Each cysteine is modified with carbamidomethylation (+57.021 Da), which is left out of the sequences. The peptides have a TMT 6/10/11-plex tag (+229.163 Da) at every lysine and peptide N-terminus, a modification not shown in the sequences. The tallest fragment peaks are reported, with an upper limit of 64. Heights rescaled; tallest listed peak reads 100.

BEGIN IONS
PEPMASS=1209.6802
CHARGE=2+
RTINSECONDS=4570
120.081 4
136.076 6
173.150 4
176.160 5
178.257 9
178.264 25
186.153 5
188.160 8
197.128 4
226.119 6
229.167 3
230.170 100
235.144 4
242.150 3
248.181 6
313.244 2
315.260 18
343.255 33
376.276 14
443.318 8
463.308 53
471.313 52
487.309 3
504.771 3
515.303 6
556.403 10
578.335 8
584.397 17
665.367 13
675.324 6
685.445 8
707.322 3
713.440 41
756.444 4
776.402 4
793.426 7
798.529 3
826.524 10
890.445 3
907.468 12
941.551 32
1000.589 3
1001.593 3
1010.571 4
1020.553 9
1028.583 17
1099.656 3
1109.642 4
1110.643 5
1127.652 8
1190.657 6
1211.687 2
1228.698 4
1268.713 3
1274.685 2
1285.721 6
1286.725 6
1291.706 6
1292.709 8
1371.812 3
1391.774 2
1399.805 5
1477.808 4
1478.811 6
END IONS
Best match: LQLELDSVTGLLNQSDSK [99%]
Error: +1.6 ppm | Bond coverage: 17 of 17 | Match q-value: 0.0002 | Measured neutral mass: 2417.346 Da | Order not shown by the fragments: none
Peak annotations: 376.28 -> y1, 463.31 -> y2, 578.34 -> y3, 665.37 -> y4, 793.43 -> y5, 907.47 -> y6, 1020.55 -> y7, 1190.66 -> y9, 1291.71 -> y10, 1477.81 -> y12, 343.26 -> b1, 471.31 -> b2, 584.40 -> b3, 713.44 -> b4, 826.52 -> b5, 941.55 -> b6, 1028.58 -> b7, 1127.65 -> b8, 1228.70 -> b9, 1285.72 -> b10, 776.40 -> y5-NH3, 890.45 -> y6-NH3, 1274.69 -> y10-NH3, 1010.57 -> b7-H2O, 1109.64 -> b8-H2O, 315.26 -> a1, 443.32 -> a2, 556.40 -> a3, 685.45 -> a4, 798.53 -> a5, 1000.59 -> a7, 1099.66 -> a8, 242.15 -> int. QL, 230.17 -> tag ion, 1001.59 -> a7 13C, 1110.64 -> b8-H2O 13C, 1286.73 -> b10 13C, 1292.71 -> y10 13C, 1478.81 -> y12 13C

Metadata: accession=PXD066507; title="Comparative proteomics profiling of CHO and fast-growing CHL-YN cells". The sample derives from Cricetulus griseus. Sample conditions: tmt channels: CHO-K1-IgG cells, CHL-YN-IgG cells, lung tissue (triplicates); fraction: 12. Protease: trypsin. Note that the data were acquired on Orbitrap Fusion Lumos with HCD fragmentation.